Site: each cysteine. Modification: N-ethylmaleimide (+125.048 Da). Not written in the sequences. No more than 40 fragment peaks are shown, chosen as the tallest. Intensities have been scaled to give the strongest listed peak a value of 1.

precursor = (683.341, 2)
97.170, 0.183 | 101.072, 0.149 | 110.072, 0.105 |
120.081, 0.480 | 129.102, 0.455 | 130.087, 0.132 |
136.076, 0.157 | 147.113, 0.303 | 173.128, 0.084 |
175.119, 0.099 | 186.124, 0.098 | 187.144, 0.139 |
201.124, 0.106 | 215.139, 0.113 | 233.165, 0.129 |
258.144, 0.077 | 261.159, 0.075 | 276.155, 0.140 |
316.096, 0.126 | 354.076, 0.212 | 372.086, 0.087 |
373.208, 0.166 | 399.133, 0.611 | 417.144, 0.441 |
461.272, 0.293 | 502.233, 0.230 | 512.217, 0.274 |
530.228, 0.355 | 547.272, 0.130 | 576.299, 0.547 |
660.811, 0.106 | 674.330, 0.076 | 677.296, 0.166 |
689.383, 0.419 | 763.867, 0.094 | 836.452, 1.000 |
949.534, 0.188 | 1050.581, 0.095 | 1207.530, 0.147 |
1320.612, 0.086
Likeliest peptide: CSTIFIN[Deamidated]GKEK
Confidence: 0.99
Molecular formula: C60H96N14O20S | Share of listed intensity explained: 78% | Backbone bonds with an ion: 8 of 10 | Observed mass: 1364.667 Da | Stretches of unproven order: C1-S2, G8-K9
Peaks accounted for: immonium F (120.081), y1-H2O (129.102), y1-NH3 (130.087), y1 (147.113), int GK (186.124), int TI-CO (187.144), int TI (215.139), int IF-CO (233.165), y2-H2O (258.144), int IF (261.159), y2 (276.155), b2 (316.096), b3-H2O (399.133), b3 (417.144), y4 (461.272), a4 (502.233), b4-H2O (512.217), b4 (530.228), y5 (576.299), p-H2O++ (674.330), b5 (677.296), y6 (689.383), y7 (836.452), y8 (949.534), y9 (1050.581)

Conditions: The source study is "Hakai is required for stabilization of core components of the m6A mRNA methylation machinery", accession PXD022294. Taxon: Drosophila melanogaster. Sample conditions: strain: S2R+; material: cells; genotype: control knockdown (lacZ dsRNA). The sample was digested using trypsin. Spectra were acquired by HCD fragmentation; the instrument was Q Exactive Plus.